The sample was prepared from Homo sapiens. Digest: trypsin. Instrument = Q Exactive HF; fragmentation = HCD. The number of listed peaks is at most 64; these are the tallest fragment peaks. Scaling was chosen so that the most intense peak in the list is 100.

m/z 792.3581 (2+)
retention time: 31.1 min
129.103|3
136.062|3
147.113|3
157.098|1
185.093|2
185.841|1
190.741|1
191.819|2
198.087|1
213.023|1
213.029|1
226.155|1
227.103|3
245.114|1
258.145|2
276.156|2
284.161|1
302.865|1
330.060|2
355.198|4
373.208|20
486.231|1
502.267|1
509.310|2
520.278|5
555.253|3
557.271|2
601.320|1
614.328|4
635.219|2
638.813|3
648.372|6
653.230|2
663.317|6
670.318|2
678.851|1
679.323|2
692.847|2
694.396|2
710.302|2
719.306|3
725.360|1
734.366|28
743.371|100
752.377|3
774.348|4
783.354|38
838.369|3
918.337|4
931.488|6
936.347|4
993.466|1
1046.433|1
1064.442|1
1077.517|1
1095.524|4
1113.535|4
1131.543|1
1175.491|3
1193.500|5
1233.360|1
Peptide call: EEARS[Phospho]PADKFPEK
ID confidence: firm
Lower-ranked matches: none in contention
Mods: phosphorylation on S5
Elemental formula: C65H103N18O26P
Monoisotopic mass: 1582.7029 Da
Precursor mass error: -0.8 ppm
Share of listed intensity explained: 75%
Bond coverage: 8 of 12
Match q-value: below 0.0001
Organism: Homo sapiens
Observed mass: 1582.702 Da
Stretches of unproven order: A3-R4, P6-D8
Peak annotations: 129.10: y1-H2O, 147.11: y1, 227.10: internal PE, 258.15: y2-H2O, 276.16: y2, 355.20: y3-H2O, 373.21: y3, 486.23: b4, 502.27: y4-H2O, 520.28: y4, 555.25: b5-H3PO4, 557.27: b10-H3PO4++, 614.33: y11-H3PO4++, 635.22: b5-H2O, 648.37: y5, 653.23: b5, 663.32: y11++, 670.32: b12-H3PO4++, 678.85: y12-H3PO4++, 710.30: b12-H2O++, 719.31: b12++, 743.37: precursor-H3PO4++, 783.35: precursor-H2O++, 838.37: b8-H3PO4, 918.34: b8-H2O, 931.49: y8, 936.35: b8, 1046.43: b9-H2O, 1064.44: b9, 1113.54: b10-H3PO4, 1193.50: b10-H2O